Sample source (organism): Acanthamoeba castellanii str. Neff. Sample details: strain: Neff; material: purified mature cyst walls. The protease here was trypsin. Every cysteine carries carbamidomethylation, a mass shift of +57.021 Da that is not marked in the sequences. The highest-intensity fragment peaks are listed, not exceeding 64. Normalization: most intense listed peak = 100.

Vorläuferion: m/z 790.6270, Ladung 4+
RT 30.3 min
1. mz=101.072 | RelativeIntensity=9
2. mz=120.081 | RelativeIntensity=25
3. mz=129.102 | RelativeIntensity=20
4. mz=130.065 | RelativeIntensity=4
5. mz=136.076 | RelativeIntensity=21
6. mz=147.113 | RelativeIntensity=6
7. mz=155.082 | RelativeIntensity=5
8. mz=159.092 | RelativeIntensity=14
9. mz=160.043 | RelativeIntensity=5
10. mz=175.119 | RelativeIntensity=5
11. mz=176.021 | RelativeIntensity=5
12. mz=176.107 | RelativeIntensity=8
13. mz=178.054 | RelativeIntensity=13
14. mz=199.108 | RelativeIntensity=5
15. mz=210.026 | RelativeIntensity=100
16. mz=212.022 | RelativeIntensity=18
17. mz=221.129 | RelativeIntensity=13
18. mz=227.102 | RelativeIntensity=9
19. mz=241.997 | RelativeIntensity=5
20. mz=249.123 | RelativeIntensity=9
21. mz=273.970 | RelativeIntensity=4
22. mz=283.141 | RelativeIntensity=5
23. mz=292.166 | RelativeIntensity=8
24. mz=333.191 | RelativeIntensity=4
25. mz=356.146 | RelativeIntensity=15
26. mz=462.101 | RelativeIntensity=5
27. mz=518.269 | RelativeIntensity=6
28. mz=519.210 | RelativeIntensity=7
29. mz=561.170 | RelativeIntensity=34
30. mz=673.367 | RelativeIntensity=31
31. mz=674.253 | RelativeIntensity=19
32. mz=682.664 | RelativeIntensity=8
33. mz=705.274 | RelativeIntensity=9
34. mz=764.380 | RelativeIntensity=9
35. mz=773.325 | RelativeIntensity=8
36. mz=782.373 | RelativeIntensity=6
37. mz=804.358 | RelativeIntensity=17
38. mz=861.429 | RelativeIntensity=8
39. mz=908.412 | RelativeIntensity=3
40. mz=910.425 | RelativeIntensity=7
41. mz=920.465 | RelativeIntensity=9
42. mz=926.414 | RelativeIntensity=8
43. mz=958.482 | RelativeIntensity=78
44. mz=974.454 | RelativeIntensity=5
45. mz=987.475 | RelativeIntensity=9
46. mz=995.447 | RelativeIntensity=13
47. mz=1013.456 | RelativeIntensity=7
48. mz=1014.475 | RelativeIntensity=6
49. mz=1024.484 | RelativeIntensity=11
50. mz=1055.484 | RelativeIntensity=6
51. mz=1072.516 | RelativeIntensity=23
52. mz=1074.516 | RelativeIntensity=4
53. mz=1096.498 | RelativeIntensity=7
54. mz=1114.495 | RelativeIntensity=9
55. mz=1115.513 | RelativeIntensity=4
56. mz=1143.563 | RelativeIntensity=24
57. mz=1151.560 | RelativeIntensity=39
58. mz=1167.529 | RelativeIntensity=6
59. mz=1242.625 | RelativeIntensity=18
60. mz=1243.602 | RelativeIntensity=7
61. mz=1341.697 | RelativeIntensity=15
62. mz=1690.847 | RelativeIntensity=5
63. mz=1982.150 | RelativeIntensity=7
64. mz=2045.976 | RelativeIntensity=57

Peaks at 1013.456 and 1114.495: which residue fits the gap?
Difference 101.039, in line with threonine (T) (residue mass 101.048).

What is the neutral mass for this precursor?
The calculation (m/z − 1.00728) × 4 returns 3158.479 Da.

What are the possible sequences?
FTYKPDSSSTPEEYWVVANPGMPDKWK
Reliability: firm, 99%
Alternative assignments: -

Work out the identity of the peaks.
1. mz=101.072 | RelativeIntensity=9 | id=none
2. mz=120.081 | RelativeIntensity=25 | id=F immonium
3. mz=129.102 | RelativeIntensity=20 | id=y1-H2O+
4. mz=130.065 | RelativeIntensity=4 | id=none
5. mz=136.076 | RelativeIntensity=21 | id=Y immonium
6. mz=147.113 | RelativeIntensity=6 | id=y1+
7. mz=155.082 | RelativeIntensity=5 | id=internal-PG
8. mz=159.092 | RelativeIntensity=14 | id=W immonium
9. mz=160.043 | RelativeIntensity=5 | id=none
10. mz=175.119 | RelativeIntensity=5 | id=none
11. mz=176.021 | RelativeIntensity=5 | id=none
12. mz=176.107 | RelativeIntensity=8 | id=none
13. mz=178.054 | RelativeIntensity=13 | id=none
14. mz=199.108 | RelativeIntensity=5 | id=internal-TP
15. mz=210.026 | RelativeIntensity=100 | id=none
16. mz=212.022 | RelativeIntensity=18 | id=none
17. mz=221.129 | RelativeIntensity=13 | id=a2+
18. mz=227.102 | RelativeIntensity=9 | id=internal-PE
19. mz=241.997 | RelativeIntensity=5 | id=none
20. mz=249.123 | RelativeIntensity=9 | id=b2+
21. mz=273.970 | RelativeIntensity=4 | id=none
22. mz=283.141 | RelativeIntensity=5 | id=internal-ANP
23. mz=292.166 | RelativeIntensity=8 | id=internal-YK
24. mz=333.191 | RelativeIntensity=4 | id=y2+
25. mz=356.146 | RelativeIntensity=15 | id=internal-PEE
26. mz=462.101 | RelativeIntensity=5 | id=none
27. mz=518.269 | RelativeIntensity=6 | id=none
28. mz=519.210 | RelativeIntensity=7 | id=internal-PEEY
29. mz=561.170 | RelativeIntensity=34 | id=none
30. mz=673.367 | RelativeIntensity=31 | id=y5+
31. mz=674.253 | RelativeIntensity=19 | id=none
32. mz=682.664 | RelativeIntensity=8 | id=y17+++
33. mz=705.274 | RelativeIntensity=9 | id=none
34. mz=764.380 | RelativeIntensity=9 | id=none
35. mz=773.325 | RelativeIntensity=8 | id=none
36. mz=782.373 | RelativeIntensity=6 | id=none
37. mz=804.358 | RelativeIntensity=17 | id=internal-PEEYWV
38. mz=861.429 | RelativeIntensity=8 | id=y7+
39. mz=908.412 | RelativeIntensity=3 | id=b8-H2O+
40. mz=910.425 | RelativeIntensity=7 | id=none
41. mz=920.465 | RelativeIntensity=9 | id=none
42. mz=926.414 | RelativeIntensity=8 | id=b8+
43. mz=958.482 | RelativeIntensity=78 | id=y8+
44. mz=974.454 | RelativeIntensity=5 | id=none
45. mz=987.475 | RelativeIntensity=9 | id=none
46. mz=995.447 | RelativeIntensity=13 | id=b9-H2O+
47. mz=1013.456 | RelativeIntensity=7 | id=b9+
48. mz=1014.475 | RelativeIntensity=6 | id=y17-H2O++
49. mz=1024.484 | RelativeIntensity=11 | id=none
50. mz=1055.484 | RelativeIntensity=6 | id=none
51. mz=1072.516 | RelativeIntensity=23 | id=y9+
52. mz=1074.516 | RelativeIntensity=4 | id=none
53. mz=1096.498 | RelativeIntensity=7 | id=b10-H2O+
54. mz=1114.495 | RelativeIntensity=9 | id=b10+
55. mz=1115.513 | RelativeIntensity=4 | id=none
56. mz=1143.563 | RelativeIntensity=24 | id=y10+
57. mz=1151.560 | RelativeIntensity=39 | id=none
58. mz=1167.529 | RelativeIntensity=6 | id=none
59. mz=1242.625 | RelativeIntensity=18 | id=y11+
60. mz=1243.602 | RelativeIntensity=7 | id=none
61. mz=1341.697 | RelativeIntensity=15 | id=y12+
62. mz=1690.847 | RelativeIntensity=5 | id=y14+
63. mz=1982.150 | RelativeIntensity=7 | id=none
64. mz=2045.976 | RelativeIntensity=57 | id=y17+

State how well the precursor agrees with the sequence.
The m/z should be 790.6247 in theory, so the error is +3.0 ppm.

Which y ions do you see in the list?
y1, y2, y5, y7, y8, y9, y10, y11, y12, y14 and y17.

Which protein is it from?
Shwachman-Bodian-Diamond syndrome (SBDS) protein (ACA1_204560, L8GUQ9), residues 9 to 35.